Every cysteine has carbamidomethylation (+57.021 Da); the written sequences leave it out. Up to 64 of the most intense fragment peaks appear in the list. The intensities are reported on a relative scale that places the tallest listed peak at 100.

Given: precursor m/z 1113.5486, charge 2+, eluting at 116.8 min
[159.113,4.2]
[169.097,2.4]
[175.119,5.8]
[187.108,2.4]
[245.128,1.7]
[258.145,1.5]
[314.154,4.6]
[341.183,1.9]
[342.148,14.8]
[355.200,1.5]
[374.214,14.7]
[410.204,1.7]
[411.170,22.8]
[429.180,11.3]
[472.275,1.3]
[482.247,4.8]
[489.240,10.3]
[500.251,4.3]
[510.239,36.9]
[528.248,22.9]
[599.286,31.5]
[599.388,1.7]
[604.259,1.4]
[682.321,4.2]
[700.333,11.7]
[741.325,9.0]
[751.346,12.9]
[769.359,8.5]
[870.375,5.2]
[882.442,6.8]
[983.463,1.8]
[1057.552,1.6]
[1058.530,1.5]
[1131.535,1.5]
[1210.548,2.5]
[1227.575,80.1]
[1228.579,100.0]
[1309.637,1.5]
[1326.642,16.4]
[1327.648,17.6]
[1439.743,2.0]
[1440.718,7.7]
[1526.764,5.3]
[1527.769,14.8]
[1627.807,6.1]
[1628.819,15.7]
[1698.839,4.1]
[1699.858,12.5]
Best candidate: [-17.0265]-QMVSVATSLVPFLEHDDAQR
Probability: 99%
PTMs: cyclisation to pyroglutamate on the N-terminus | Formula: C97H152N26O32S | Monoisotopic mass: 2225.0787 Da | Explained intensity: 84% | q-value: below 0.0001 | Precursor neutral mass: 2225.083 Da
Annotation: 1228.579 y_10+ isotope; 1227.575 y_10+; 510.239 b_5-H2O+; 599.286 b_6+; 528.248 b_5+; 411.170 b_4-H2O+; 1327.648 y_11+ isotope; 1326.642 y_11+; 342.148 b_3+; 374.214 y_3+; 700.333 b_7+; 429.180 b_4+; 489.240 y_4+; 741.325 y_6+; 769.359 b_8-H2O+; 882.442 b_9-H2O+; 1627.807 y_14+; 175.119 y_1+; 1526.764 y_13+; 870.375 y_7+; 314.154 a_3+; 500.251 a_5+; 159.113 internal VS-CO; 682.321 b_7-H2O+; 1698.839 y_15+; 1210.548 y_10-NH3+; 169.097 internal VS-H2O; 187.108 internal VS; 245.128 internal PF; 258.145 internal SVA

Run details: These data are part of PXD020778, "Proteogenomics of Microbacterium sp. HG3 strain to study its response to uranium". organism=Microbacterium sp. Recorded for this sample: strain: HG3. The protein sample was treated with trypsin for digestion. Which instrument? Q Exactive HF.